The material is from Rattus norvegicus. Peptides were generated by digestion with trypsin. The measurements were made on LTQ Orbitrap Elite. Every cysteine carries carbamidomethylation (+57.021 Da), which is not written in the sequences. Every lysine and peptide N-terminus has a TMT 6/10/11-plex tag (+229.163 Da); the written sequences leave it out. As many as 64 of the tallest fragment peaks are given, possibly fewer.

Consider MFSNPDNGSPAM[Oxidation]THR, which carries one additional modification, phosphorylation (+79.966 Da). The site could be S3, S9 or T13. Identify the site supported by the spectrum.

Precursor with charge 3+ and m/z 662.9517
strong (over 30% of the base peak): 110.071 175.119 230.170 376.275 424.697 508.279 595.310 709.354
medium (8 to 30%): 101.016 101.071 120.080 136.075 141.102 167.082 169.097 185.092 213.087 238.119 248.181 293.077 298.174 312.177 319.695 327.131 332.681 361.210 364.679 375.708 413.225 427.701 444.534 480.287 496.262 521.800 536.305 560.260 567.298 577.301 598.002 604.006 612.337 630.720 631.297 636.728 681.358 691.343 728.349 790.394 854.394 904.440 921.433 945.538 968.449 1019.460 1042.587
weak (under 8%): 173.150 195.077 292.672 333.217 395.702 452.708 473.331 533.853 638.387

Site = S9; peptide = MFSNPDNGS[Phospho]PAM[Oxidation]THR. It is S9, and not T13, that fits y6^2 at 364.679, y5 at 631.297 and y6 at 728.349. Looking at b3 at 595.310, b4 at 709.354 and b6 at 921.433, the match is with S9, not with S3.

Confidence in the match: very strong
Labelled peaks: y1 = 175.119; y2 = 312.177; y3 = 413.225; y4 = 560.260; y5 = 631.297; y6 = 728.349; y6^2 = 364.679; b1 = 361.210; b2 = 508.279; b3 = 595.310; b4 = 709.354; b6 = 921.433; y4-64 = 496.262; y5-64 = 567.298; y6-64^2 = 332.681; y8-98 = 854.394; y8-98^2 = 427.701; b3-18 = 577.301; b4-18 = 691.343; a1 = 333.217; a2 = 480.287; a4 = 681.358; PA-28 internal = 141.102; PA internal = 169.097; PD-28 internal = 185.092; PD internal = 213.087; NPD internal = 327.131; imm(H) = 110.071; imm(F) = 120.080; intact tag = 230.170